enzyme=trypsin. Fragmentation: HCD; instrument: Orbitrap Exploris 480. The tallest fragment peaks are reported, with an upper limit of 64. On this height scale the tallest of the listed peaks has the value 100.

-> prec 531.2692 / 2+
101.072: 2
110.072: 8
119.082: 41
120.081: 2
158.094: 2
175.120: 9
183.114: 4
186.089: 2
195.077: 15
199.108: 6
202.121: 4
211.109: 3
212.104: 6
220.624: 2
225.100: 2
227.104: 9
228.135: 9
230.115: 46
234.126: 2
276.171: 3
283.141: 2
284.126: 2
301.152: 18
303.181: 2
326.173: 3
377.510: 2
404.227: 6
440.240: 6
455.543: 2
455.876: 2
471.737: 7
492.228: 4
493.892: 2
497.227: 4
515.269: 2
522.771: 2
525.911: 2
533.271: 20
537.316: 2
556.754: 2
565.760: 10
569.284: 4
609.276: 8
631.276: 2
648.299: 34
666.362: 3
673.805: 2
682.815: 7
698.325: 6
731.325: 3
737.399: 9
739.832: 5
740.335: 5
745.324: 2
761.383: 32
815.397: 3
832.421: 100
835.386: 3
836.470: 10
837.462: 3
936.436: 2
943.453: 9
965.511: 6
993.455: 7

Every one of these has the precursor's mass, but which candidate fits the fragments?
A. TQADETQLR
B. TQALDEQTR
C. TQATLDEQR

B: TQALDEQTR. Ion types: b and y; matched: 5 for A, 9 for B and 6 for C.

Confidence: 99%
Ion assignments: {"imm. Q": 101.072, "y1-17": 158.094, "y1": 175.120, "a2": 202.121, "b2-18": 212.104, "b2": 230.115, "y2": 276.171, "b3-18": 283.141, "b3-17": 284.126, "b3": 301.152, "y3": 404.227, "y8-18^2": 471.737, "y4": 533.271, "y5-17": 631.276, "y5": 648.299, "y6": 761.383, "y7-17": 815.397, "y7": 832.421, "y8-17": 943.453}
Likely also present: LNFSHGTHEEHGAR, 3+, precursor 531.25. Ions: b2 228.135, y3 303.181, y4 440.240, y5 569.284, y6 698.325, y7 835.386, y8 936.436, y9 993.455